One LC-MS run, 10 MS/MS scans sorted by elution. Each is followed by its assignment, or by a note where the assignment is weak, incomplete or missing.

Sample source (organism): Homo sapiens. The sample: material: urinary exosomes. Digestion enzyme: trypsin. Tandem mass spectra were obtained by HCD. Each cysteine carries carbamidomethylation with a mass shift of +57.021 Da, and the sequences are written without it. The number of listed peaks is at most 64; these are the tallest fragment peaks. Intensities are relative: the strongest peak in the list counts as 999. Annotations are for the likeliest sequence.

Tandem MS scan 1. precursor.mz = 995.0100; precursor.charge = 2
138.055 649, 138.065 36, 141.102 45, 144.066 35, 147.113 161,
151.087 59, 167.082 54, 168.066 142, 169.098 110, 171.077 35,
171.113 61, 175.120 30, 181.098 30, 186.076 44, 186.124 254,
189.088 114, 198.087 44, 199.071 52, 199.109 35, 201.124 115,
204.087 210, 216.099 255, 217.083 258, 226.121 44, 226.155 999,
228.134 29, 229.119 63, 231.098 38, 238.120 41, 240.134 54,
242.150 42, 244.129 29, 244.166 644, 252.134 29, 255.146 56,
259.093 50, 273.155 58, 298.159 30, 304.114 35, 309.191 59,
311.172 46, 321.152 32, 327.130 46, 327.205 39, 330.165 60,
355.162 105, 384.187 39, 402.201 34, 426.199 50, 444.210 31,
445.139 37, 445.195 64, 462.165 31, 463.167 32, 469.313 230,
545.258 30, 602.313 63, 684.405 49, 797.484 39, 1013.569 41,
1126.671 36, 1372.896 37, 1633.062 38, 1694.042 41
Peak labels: 147.113 [y1] | 244.166 [y2] | 469.313 [y4] | 684.405 [y6] | 797.484 [y7] | 1013.569 [y9] | 186.124 [b2] | 273.155 [b3] | 402.201 [b4] | 226.155 [y2-H2O] | 169.098 [b2-NH3] | 255.146 [b3-H2O] | 384.187 [b4-H2O] | 304.114 [int(SES)] | 309.191 [int(TPK-H2O)] | 327.205 [int(TPK)] | 330.165 [int(DIT)] | 444.210 [int(TDIN)] | 445.195 [int(DITD)] | 462.165 [int(SQMD)]
First choice: GKSESQMDITDINTPKPK [99%]
Modifications: none; Monoisotopic mass: 1987.9885 Da; Precursor mass error: +8.5 ppm; Backbone bonds with an ion: 9 of 17; Protein's organism: Homo sapiens

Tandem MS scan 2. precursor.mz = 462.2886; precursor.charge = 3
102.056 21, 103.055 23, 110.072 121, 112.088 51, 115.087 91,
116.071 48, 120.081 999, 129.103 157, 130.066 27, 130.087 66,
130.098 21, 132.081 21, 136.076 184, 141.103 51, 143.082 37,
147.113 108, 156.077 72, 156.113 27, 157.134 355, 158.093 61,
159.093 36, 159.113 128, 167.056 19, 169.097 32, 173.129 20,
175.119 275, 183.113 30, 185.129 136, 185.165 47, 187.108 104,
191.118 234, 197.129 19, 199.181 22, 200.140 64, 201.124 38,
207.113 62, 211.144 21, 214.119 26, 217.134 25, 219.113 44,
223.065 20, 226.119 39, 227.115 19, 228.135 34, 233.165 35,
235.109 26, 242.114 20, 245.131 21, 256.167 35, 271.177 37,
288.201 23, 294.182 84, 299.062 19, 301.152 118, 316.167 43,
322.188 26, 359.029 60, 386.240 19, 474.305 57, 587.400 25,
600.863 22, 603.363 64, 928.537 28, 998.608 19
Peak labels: 175.119 [y1] | 288.201 [y2] | 603.363 [y5] | 600.863 [y11 2+] | 185.129 [b2] | 256.167 [b3] | 158.093 [y1-NH3] | 271.177 [y2-NH3] | 928.537 [y8-NH3] | 157.134 [a2] | 115.087 [int(AA-CO)] | 143.082 [int(AA)] | 159.113 [int(SV-CO)] | 169.097 [int(SV-H2O)] | 173.129 [int(LS-CO)] | 183.113 [int(LS-H2O)] | 187.108 [int(SV)] | 191.118 [int(FA-CO)] | 201.124 [int(LS)] | 217.134 [int(PF-CO)] | 219.113 [int(FA)] | 245.131 [int(PF)] | 316.167 [int(PFA)] | 112.088 [immonium R-NH3] | 120.081 [immonium F]
First choice: ALAALSVRPFALR [90%]
Modifications: none; Monoisotopic mass: 1383.8351 Da; Precursor mass error: +6.4 ppm; Backbone bonds with an ion: 5 of 12; Protein's organism: Homo sapiens

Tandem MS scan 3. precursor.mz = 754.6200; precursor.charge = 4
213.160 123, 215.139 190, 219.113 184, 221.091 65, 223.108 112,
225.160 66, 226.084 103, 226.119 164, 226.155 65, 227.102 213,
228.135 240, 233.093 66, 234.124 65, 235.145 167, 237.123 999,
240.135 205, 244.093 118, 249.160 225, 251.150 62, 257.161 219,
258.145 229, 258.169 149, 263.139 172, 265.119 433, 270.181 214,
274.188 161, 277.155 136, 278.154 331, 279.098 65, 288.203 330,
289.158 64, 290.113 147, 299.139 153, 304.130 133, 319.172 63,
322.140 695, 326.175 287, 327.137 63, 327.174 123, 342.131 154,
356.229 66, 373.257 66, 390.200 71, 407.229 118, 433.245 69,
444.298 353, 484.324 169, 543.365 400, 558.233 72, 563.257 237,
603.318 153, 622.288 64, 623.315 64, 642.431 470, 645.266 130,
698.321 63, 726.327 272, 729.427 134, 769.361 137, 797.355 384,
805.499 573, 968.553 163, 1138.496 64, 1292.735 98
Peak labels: 274.188 [y2] | 373.257 [y3] | 444.298 [y4] | 543.365 [y5] | 642.431 [y6] | 805.499 [y7] | 968.553 [y8] | 265.119 [b2] | 322.140 [b3] | 257.161 [y2-NH3] | 356.229 [y3-NH3] | 304.130 [b3-H2O] | 237.123 [a2] | 240.135 [int(PAA)] | 270.181 [int(GLV)] | 342.131 [int(PED)] | 433.245 [int(YGLV)] | 563.257 [int(PAAGEH)]
First choice: TYGLVPAAGEHYAPEDSSNSYYVVAVVR via the M+1 peak [80%] or TYGLVPAAGEHYAPEDSSN[Deamidated]SYYVVAVVR [5%]
Protein's organism: Homo sapiens

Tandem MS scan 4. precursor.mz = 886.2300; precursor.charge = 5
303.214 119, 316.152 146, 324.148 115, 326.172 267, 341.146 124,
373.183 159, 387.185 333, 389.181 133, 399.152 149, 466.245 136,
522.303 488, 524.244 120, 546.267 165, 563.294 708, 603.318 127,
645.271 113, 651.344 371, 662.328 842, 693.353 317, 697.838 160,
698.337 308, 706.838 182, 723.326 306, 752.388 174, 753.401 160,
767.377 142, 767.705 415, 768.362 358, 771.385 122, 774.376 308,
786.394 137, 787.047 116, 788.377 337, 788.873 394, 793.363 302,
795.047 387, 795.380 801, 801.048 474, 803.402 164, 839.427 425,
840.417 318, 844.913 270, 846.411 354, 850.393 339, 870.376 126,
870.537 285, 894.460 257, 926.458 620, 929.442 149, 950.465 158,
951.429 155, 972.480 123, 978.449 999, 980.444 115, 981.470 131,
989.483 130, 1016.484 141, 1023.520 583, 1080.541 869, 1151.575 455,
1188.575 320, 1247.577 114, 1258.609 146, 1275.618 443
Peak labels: 522.303 [y4] | 651.344 [y5] | 326.172 [y5 2+] | 752.388 [y6] | 839.427 [y7] | 926.458 [y8] | 1023.520 [y9] | 1080.541 [y10] | 1151.575 [y11] | 662.328 [b5] | 793.363 [b6] | 850.393 [b7] | 978.449 [b8] | 1188.575 [b10] | 1275.618 [b11] | 706.838 [b12 2+] | 788.377 [b13 2+] | 844.913 [b14 2+] | 894.460 [b15 2+] | 981.470 [b17 2+] | 767.705 [b20 3+] | 1258.609 [b11-NH3] | 697.838 [b12-H2O 2+] | 698.337 [b12-NH3 2+] | 929.442 [b16-NH3 2+] | 972.480 [b17-H2O 2+] | 1016.484 [b18-NH3 2+] | 788.873 [b13 2+ iso1]
First choice: RVYQDMGQPLSHYLVSSSHN[Deamidated]TYLLEDQLAGPSSTEAYIR [45%] or RVYQDMGQPLSHYLVSSSHNTYLLEDQLAGPSSTEAYIR via the M+1 peak [30%] or RVYQDMGQPLSHYLVSSSHNTYLLEDQ[Deamidated]LAGPSSTEAYIR [25%]
Protein's organism: Homo sapiens

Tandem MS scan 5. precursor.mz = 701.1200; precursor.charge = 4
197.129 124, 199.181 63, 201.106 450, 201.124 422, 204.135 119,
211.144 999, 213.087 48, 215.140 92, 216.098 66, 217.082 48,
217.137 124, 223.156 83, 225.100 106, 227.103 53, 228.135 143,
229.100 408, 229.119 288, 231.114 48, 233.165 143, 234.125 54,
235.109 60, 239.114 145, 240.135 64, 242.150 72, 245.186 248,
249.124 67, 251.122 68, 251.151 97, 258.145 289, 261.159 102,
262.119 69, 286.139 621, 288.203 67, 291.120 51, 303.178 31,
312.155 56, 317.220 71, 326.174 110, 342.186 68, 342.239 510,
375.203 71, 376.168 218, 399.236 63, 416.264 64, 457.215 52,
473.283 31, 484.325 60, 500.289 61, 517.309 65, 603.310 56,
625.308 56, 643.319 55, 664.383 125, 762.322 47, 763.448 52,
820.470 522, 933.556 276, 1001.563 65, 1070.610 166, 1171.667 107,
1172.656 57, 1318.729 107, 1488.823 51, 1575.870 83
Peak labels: 303.178 [y3] | 416.264 [y4] | 517.309 [y5] | 664.383 [y6] | 763.448 [y7] | 820.470 [y8] | 933.556 [y9] | 1070.610 [y10] | 1171.667 [y11] | 1318.729 [y12] | 1488.823 [y14] | 1575.870 [y15] | 286.139 [b3] | 399.236 [y4-NH3] | 500.289 [y5-NH3] | 258.145 [a3] | 242.150 [int(LGA)] | 376.168 [int(PMF)]
First choice: DGLVPMFIN[Deamidated]THSGLFTHLGVFTLGAR [55%] or DGLVPMFINTHSGLFTHLGVFTLGAR via the M+1 peak [45%]
Protein's organism: Homo sapiens

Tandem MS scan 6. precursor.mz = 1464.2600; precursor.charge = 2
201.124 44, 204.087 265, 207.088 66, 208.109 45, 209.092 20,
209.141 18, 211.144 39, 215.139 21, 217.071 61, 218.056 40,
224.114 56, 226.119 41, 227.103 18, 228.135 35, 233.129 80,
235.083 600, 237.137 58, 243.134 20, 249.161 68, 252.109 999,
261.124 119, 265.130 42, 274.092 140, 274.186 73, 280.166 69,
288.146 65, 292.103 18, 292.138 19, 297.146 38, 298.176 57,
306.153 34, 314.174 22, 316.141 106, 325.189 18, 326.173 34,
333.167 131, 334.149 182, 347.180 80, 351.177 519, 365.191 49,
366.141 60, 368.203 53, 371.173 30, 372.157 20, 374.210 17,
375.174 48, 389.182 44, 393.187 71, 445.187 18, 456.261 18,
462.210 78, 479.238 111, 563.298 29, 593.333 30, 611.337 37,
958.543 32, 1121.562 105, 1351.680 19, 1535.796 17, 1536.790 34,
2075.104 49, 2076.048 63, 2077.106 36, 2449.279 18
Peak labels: 274.186 [y2] | 1121.562 [y10] | 1351.680 [y12] | 1535.796 [y14] | 2075.104 [y19] | 252.109 [b2] | 351.177 [b3] | 479.238 [b4] | 235.083 [b2-NH3] | 333.167 [b3-H2O] | 334.149 [b3-NH3] | 462.210 [b4-NH3] | 224.114 [a2] | 201.124 [int(SI)] | 209.141 [int(HV-CO)] | 211.144 [int(IP)] | 215.139 [int(LE-CO)] | 226.119 [int(QP)] | 228.135 [int(VQ)] | 233.129 [int(PY-CO)] | 237.137 [int(HV)] | 243.134 [int(LE)] | 261.124 [int(PY)] | 280.166 [int(IPS-H2O)] | 298.176 [int(IPS)] | 314.174 [int(LEA)] | 325.189 [int(VQP)] | 365.191 [int(HVQ)] | 374.210 [int(PYI)] | 389.182 [int(QPY)] | 1536.790 [y14 iso1]
First choice: NHVQPYIPSILEALMVPTSQGFTEVR via the M+1 peak [90%]
Modifications: none; Monoisotopic mass: 2925.5059 Da; Backbone bonds with an ion: 8 of 25; Protein's organism: Homo sapiens

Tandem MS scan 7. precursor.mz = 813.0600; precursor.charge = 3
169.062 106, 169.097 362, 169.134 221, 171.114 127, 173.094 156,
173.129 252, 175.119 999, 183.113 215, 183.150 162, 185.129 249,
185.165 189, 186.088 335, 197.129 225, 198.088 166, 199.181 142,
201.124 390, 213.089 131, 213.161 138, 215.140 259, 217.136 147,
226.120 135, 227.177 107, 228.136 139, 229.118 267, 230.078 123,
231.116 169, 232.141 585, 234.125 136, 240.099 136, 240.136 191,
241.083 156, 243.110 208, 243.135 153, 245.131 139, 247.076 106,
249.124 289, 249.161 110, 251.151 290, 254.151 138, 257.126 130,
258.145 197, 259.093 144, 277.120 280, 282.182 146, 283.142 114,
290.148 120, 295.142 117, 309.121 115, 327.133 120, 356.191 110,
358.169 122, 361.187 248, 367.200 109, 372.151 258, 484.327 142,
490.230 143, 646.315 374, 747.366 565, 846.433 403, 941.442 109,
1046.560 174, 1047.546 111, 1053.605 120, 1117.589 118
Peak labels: 175.119 [y1] | 232.141 [y2] | 361.187 [y3] | 490.230 [y4] | 646.315 [y6] | 747.366 [y7] | 846.433 [y8] | 1046.560 [y10] | 1117.589 [y11] | 186.088 [b2] | 257.126 [b3] | 372.151 [b4] | 169.062 [b2-NH3] | 240.099 [b3-NH3] | 240.136 [int(VTG-H2O)] | 258.145 [int(VTG)]
First choice: NAADMVLLDDN[Deamidated]FASIVTGVEEGR [85%] or NAADMVLLDDNFASIVTGVEEGR via the M+1 peak [15%]
Modifications: deamidation on N11; Monoisotopic mass: 2436.1479 Da; Precursor mass error: +4.2 ppm; Backbone bonds with an ion: 12 of 22; Protein's organism: Homo sapiens

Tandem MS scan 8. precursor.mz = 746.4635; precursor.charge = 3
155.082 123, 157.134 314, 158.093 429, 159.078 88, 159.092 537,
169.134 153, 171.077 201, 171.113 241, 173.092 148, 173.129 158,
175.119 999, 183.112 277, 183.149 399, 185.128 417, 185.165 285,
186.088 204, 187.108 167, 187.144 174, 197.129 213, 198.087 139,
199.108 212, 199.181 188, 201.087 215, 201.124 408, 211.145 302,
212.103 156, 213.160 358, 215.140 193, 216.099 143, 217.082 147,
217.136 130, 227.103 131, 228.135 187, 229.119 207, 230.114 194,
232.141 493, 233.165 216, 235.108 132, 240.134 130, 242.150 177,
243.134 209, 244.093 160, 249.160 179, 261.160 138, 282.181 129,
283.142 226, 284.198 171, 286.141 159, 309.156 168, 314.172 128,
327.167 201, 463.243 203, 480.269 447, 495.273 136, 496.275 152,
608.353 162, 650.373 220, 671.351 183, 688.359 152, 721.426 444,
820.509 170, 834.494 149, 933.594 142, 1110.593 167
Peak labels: 175.119 [y1] | 480.269 [y4] | 650.373 [y6] | 834.494 [y8] | 213.160 [b2] | 820.509 [b7] | 933.594 [b8] | 158.093 [y1-NH3] | 463.243 [y4-NH3] | 185.165 [a2] | 242.150 [int(AAV)] | 495.273 [int(PLHF)] | 608.353 [int(PLHFL)]
First choice: VLLPLHFLLPIFLAAVPAHR [90%]
Modifications: none; Monoisotopic mass: 2236.3612 Da; Precursor mass error: +3.3 ppm; Backbone bonds with an ion: 7 of 19; Protein's organism: Homo sapiens

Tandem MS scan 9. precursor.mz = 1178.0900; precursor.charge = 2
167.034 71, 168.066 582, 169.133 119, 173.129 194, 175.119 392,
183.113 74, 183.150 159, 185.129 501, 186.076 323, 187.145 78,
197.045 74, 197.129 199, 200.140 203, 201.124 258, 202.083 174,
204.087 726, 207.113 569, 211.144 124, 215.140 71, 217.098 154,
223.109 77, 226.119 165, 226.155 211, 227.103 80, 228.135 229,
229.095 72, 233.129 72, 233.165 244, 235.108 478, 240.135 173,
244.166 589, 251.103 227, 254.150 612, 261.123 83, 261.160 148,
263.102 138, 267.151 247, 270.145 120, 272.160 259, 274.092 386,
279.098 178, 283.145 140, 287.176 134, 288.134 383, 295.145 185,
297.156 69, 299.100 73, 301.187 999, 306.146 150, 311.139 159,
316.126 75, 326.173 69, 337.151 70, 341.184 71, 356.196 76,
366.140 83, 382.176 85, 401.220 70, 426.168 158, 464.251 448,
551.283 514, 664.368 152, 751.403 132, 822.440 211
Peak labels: 244.166 [y2] | 301.187 [y3] | 464.251 [y4] | 551.283 [y5] | 664.368 [y6] | 751.403 [y7] | 822.440 [y8] | 185.129 [b2] | 272.160 [b3] | 226.155 [y2-H2O] | 254.150 [b3-H2O] | 401.220 [b4-H2O] | 288.134 [int(ASF-H2O)] | 306.146 [int(ASF)] | 316.126 [int(SNN)] | 382.176 [int(SFF)] | 426.168 [int(DYF)]
First choice: IASFFSNNLDYFIASLSYGPK via the M+1 peak [65%] or IASFFSN[Deamidated]NLDYFIASLSYGPK [10%] or IASFFSNN[Deamidated]LDYFIASLSYGPK [10%]
Protein's organism: Homo sapiens

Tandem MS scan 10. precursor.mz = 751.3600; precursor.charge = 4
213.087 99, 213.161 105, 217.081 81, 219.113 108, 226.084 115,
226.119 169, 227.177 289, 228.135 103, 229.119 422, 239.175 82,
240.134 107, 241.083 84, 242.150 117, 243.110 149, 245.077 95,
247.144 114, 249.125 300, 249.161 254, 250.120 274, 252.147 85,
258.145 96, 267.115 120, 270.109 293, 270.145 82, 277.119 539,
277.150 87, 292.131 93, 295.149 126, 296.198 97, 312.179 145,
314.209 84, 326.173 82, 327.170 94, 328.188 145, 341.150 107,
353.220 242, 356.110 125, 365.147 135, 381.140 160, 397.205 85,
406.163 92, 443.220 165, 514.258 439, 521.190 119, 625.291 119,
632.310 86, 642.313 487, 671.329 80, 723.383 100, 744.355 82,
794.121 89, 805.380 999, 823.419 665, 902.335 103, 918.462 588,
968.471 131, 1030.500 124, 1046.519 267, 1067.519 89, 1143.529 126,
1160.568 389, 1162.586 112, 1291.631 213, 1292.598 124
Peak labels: 312.179 [y2] | 443.220 [y3] | 514.258 [y4] | 642.313 [y5] | 805.380 [y6] | 918.462 [y7] | 1046.519 [y8] | 1160.568 [y9] | 671.329 [y17 3+] | 314.209 [b3] | 1162.586 [b11] | 295.149 [y2-NH3] | 625.291 [y5-NH3] | 1143.529 [y9-NH3] | 296.198 [b3-H2O] | 353.220 [b4-H2O] | 365.147 [int(SNY)] | 406.163 [int(FEE)] | 521.190 [int(FEED)]
First choice: SLLGVFEEDATAISNYMNQLYQAMHR via the M+1 peak [55%] or SLLGVFEEDATAISN[Deamidated]YMNQLYQAMHR [30%]
Protein's organism: Homo sapiens